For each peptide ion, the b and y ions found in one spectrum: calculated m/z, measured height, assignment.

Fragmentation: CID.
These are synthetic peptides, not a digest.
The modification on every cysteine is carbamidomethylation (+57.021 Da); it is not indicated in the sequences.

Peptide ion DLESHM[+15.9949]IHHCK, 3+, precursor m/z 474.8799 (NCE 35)
147.113; I=1 y1
154.075; I=1 y2++
222.605; I=1 y3++
229.118; I=19 b2
291.134; I=2 y4++
307.143; I=4 y2
347.676; I=2 y5++
358.161; I=5 b3
421.194; I=7 y6++
421.689; I=7 b7++
444.202; I=13 y3
445.193; I=5 b4
489.723; I=17 y7++
490.219; I=17 b8++
533.240; I=51 y8++
558.748; I=5 b9++
581.261; I=8 y4
582.252; I=4 b5
597.761; I=100 y9++
638.763; I=8 b10++
654.303; I=3 y10++
694.345; I=2 y5
729.287; I=1 b6
841.381; I=2 y6
842.371; I=2 b7
978.440; I=1 y7
979.430; I=1 b8
1116.489; I=1 b9

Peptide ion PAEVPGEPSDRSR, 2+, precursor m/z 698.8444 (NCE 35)
262.151; I=10 y2
298.140; I=28 b3
359.186; I=7 y6++
397.208; I=21 b4
418.252; I=35 y3
423.707; I=1 y7++
452.218; I=5 y8++
494.261; I=2 b5
500.744; I=56 y9++
533.279; I=2 y4
550.278; I=100 y10++
568.273; I=1 b11++
611.789; I=1 b12++
614.799; I=8 y11++
620.311; I=1 y5
650.318; I=8 y12++
680.325; I=27 b7
717.364; I=23 y6
777.378; I=1 b8
846.406; I=1 y7
864.410; I=1 b9
903.428; I=2 y8
979.437; I=17 b10
1000.481; I=25 y9
1099.549; I=2 y10
1135.538; I=3 b11
1222.570; I=3 b12
1228.592; I=1 y11
1299.629; I=1 y12

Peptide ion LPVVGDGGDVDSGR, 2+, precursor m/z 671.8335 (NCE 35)
211.144; I=7 b2
232.140; I=1 y2
310.213; I=18 b3
319.172; I=27 y3
353.162; I=2 y7++
409.281; I=15 b4
434.199; I=8 y4
439.186; I=1 y9++
466.302; I=5 b5
517.231; I=3 y11++
533.268; I=18 y5
566.765; I=5 y12++
581.329; I=19 b6
615.291; I=44 y13++
638.351; I=3 b7
648.295; I=5 y6
695.372; I=1 b8
705.316; I=8 y7
762.338; I=39 y8
810.399; I=10 b9
877.365; I=22 y9
909.468; I=3 b10
934.386; I=100 y10
1024.495; I=18 b11
1033.454; I=59 y11
1111.527; I=1 b12
1132.523; I=19 y12
1168.548; I=1 b13
1229.576; I=1 y13

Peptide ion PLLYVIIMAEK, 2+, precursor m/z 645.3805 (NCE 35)
211.144; I=21 b2
276.155; I=2 y2
296.162; I=1 y5++
324.228; I=26 b3
347.193; I=9 y3
402.238; I=1 y7++
478.233; I=22 y4
483.770; I=1 y8++
487.292; I=25 b4
540.312; I=1 y9++
586.360; I=27 b5
591.317; I=25 y5
596.854; I=3 y10++
699.444; I=19 b6
704.401; I=54 y6
803.470; I=55 y7
812.528; I=19 b7
943.569; I=9 b8
966.533; I=85 y8
1014.606; I=6 b9
1079.617; I=100 y9
1143.648; I=6 b10
1192.701; I=9 y10

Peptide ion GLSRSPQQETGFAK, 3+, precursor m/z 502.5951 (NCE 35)
147.113; I=1 y1
171.113; I=5 b2
183.113; I=1 y3++
218.150; I=1 y2
251.143; I=1 b5++
258.145; I=1 b3
262.147; I=1 y5++
299.669; I=1 b6++
363.698; I=8 b7++
365.218; I=1 y3
390.698; I=4 y7++
414.246; I=2 b4
422.240; I=3 y4
427.728; I=10 b8++
454.727; I=1 y8++
492.249; I=7 b9++
501.278; I=1 b5
503.254; I=1 y9++
523.287; I=7 y5
542.773; I=2 b10++
546.770; I=2 y10++
571.283; I=1 b11++
598.331; I=1 b6
624.820; I=7 y11++
644.818; I=1 b12++
652.330; I=15 y6
668.336; I=100 y12++
680.336; I=2 b13++
726.389; I=3 b7
780.389; I=11 y7
854.448; I=1 b8
908.447; I=1 y8
1005.500; I=1 y9
1084.538; I=1 b10
1092.532; I=1 y10

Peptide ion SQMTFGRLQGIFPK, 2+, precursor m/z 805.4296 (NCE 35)
244.166; I=16 y2
347.138; I=2 b3
391.234; I=27 y3
448.186; I=3 b4
461.234; I=1 b8++
504.318; I=2 y4
508.306; I=2 y9++
525.263; I=1 b9++
553.774; I=5 b10++
561.340; I=12 y5
581.840; I=5 y10++
595.254; I=2 b5
610.316; I=6 b11++
632.364; I=5 y11++
652.276; I=2 b6
683.850; I=13 b12++
689.398; I=7 y6
697.884; I=17 y12++
732.377; I=14 b13++
808.377; I=2 b7
921.461; I=8 b8
958.583; I=3 y8
1015.605; I=10 y9
1049.520; I=20 b9
1106.541; I=9 b10
1162.673; I=9 y10
1219.625; I=63 b11
1263.721; I=6 y11
1366.694; I=100 b12
1394.761; I=3 y12
1463.746; I=3 b13
1522.820; I=1 y13

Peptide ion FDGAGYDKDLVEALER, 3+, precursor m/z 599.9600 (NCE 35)
175.119; I=3 y1
209.126; I=1 y3++
263.103; I=10 b2
304.162; I=12 y2
309.166; I=5 y5++
320.124; I=5 b3
358.701; I=14 y6++
391.161; I=7 b4
415.243; I=2 y7++
417.246; I=25 y3
427.688; I=2 b8++
448.183; I=3 b5
485.201; I=6 b9++
488.283; I=41 y4
536.803; I=8 y9++
541.743; I=13 b10++
591.277; I=30 b11++
594.317; I=1 y10++
611.246; I=8 b6
617.325; I=100 y5
655.799; I=19 b12++
675.849; I=13 y11++
691.317; I=27 b13++
704.359; I=36 y12++
716.394; I=21 y6
726.273; I=5 b7
739.878; I=8 y13++
747.859; I=7 b14++
768.389; I=89 y14++
812.380; I=6 b15++
825.902; I=18 y15++
829.478; I=2 y7
854.368; I=3 b8
944.505; I=2 y8
969.395; I=3 b9
1072.600; I=1 y9
1082.479; I=18 b10
1181.547; I=9 b11
1187.627; I=1 y10
1310.590; I=1 b12
1381.627; I=1 b13

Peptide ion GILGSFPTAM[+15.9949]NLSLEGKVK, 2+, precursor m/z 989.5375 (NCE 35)
284.197; I=1 b3
341.218; I=1 b4
374.276; I=1 y3
428.250; I=5 b5
431.298; I=9 y4
494.295; I=1 y9++
560.340; I=4 y5
575.319; I=5 b6
603.332; I=2 y11++
653.855; I=2 y12++
672.372; I=17 b7
673.424; I=18 y6
702.382; I=23 y13++
760.456; I=11 y7
773.419; I=1 b8
775.916; I=23 y14++
819.432; I=11 y15++
844.456; I=4 b9
847.943; I=28 y16++
866.951; I=1 b17++
873.540; I=5 y8
904.485; I=35 y17++
916.485; I=7 b18++
961.027; I=12 y18++
1105.535; I=2 b11
1134.619; I=11 y10
1205.656; I=9 y11
1218.619; I=4 b12
1305.651; I=19 b13
1306.703; I=13 y12
1403.756; I=100 y13
1418.735; I=2 b14
1547.777; I=4 b15
1550.825; I=7 y14
1604.799; I=1 b16
1637.857; I=2 y15
1694.878; I=2 y16
1732.894; I=2 b17
1831.962; I=2 b18

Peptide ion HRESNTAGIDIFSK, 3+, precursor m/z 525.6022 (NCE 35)
147.587; I=1 b2++
191.110; I=1 y3++
212.109; I=1 b3++
234.145; I=4 y2
255.625; I=2 b4++
294.167; I=2 b2
305.166; I=1 y5++
312.646; I=8 b5++
361.708; I=3 y6++
363.170; I=53 b6++
381.213; I=12 y3
390.219; I=50 y7++
398.688; I=79 b7++
423.210; I=2 b3
425.737; I=3 y8++
427.199; I=29 b8++
476.261; I=4 y9++
483.741; I=10 b9++
494.297; I=25 y4
533.282; I=2 y10++
541.255; I=28 b10++
597.797; I=11 b11++
609.324; I=35 y5
624.285; I=10 b5
641.320; I=1 y12++
671.331; I=9 b12++
714.847; I=9 b13++
719.370; I=4 y13++
722.408; I=11 y6
725.333; I=6 b6
779.430; I=100 y7
796.370; I=5 b7
850.467; I=22 y8
853.391; I=6 b8
951.515; I=2 y9
966.475; I=1 b9
1065.557; I=1 y10
1081.502; I=1 b10
1152.589; I=1 y11
1281.632; I=1 y12

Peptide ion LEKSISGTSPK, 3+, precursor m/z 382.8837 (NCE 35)
147.113; I=2 y1
166.102; I=1 y3++
186.118; I=1 b3++
216.626; I=2 y4++
229.634; I=1 b4++
243.134; I=14 b2
244.166; I=4 y2
245.137; I=2 y5++
286.176; I=5 b5++
288.653; I=18 y6++
329.692; I=8 b6++
331.198; I=8 y3
345.195; I=1 y7++
358.203; I=2 b7++
371.229; I=45 b3
408.727; I=1 b8++
432.245; I=8 y4
452.759; I=37 y9++
458.261; I=100 b4
489.267; I=31 y5
500.769; I=3 b10++
517.280; I=35 y10++
571.345; I=9 b5
576.299; I=20 y6
658.377; I=3 b6
689.383; I=1 y7
715.398; I=1 b7
776.415; I=3 y8
816.446; I=1 b8
903.478; I=1 b9
904.510; I=1 y9

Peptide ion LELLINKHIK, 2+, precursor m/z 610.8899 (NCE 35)
243.134; I=35 b2
260.197; I=8 y2
320.200; I=1 y5++
356.218; I=32 b3
376.742; I=4 y6++
397.256; I=25 y3
433.285; I=5 y7++
469.302; I=18 b4
481.295; I=26 b8++
489.827; I=100 y8++
525.351; I=9 y4
537.837; I=17 b9++
554.348; I=14 y9++
582.386; I=14 b5
639.394; I=35 y5
696.429; I=3 b6
752.478; I=58 y6
824.524; I=8 b7
865.562; I=34 y7
961.583; I=8 b8
978.646; I=24 y8
1074.667; I=26 b9
1107.688; I=1 y9

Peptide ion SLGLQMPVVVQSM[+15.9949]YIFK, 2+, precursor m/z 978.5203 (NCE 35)
294.181; I=2 y2
371.229; I=3 b4
407.265; I=1 y3
499.287; I=4 b5
516.265; I=1 y8++
570.329; I=3 y4
615.334; I=1 y10++
630.328; I=15 b6
663.860; I=2 y11++
717.364; I=3 y5
727.381; I=1 b7
729.380; I=4 y12++
793.409; I=5 y13++
804.396; I=11 y6
826.449; I=6 b8
849.952; I=2 y14++
878.462; I=7 y15++
925.518; I=11 b9
932.455; I=21 y7
1024.586; I=7 b10
1031.523; I=23 y8
1130.591; I=16 y9
1152.645; I=4 b11
1229.660; I=3 y10
1239.677; I=1 b12
1326.713; I=100 y11
1386.712; I=1 b13
1457.753; I=20 y12
1549.775; I=1 b14
1585.812; I=5 y13
1662.859; I=3 b15
1698.896; I=1 y14
1755.917; I=1 y15
1809.928; I=1 b16

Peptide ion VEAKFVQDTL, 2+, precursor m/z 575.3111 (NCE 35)
229.118; I=16 b2
233.150; I=6 y2
288.163; I=1 b5++
300.155; I=5 b3
337.697; I=1 b6++
348.177; I=6 y3
401.727; I=2 b7++
425.737; I=1 y7++
428.250; I=6 b4
459.240; I=8 b8++
461.256; I=1 y8++
476.235; I=22 y4
509.764; I=100 b9++
525.777; I=1 y9++
575.304; I=1 y5
575.319; I=1 b5
674.387; I=38 b6
722.372; I=7 y6
802.446; I=36 b7
850.467; I=5 y7
917.473; I=15 b8
921.504; I=28 y8
1018.520; I=8 b9
1050.547; I=1 y9

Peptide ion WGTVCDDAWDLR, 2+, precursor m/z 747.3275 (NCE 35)
244.108; I=3 b2
288.203; I=45 y2
345.156; I=14 b3
388.190; I=1 y6++
403.230; I=19 y3
444.224; I=5 b4
525.719; I=9 y8++
575.253; I=3 y9++
589.309; I=20 y4
604.255; I=2 b5
625.777; I=6 y10++
654.288; I=2 y11++
660.346; I=23 y5
719.282; I=9 b6
775.373; I=22 y6
834.309; I=8 b7
890.400; I=32 y7
905.346; I=3 b8
1050.431; I=100 y8
1091.425; I=4 b9
1149.499; I=26 y9
1206.452; I=35 b10
1250.547; I=9 y10
1307.568; I=8 y11
1319.536; I=3 b11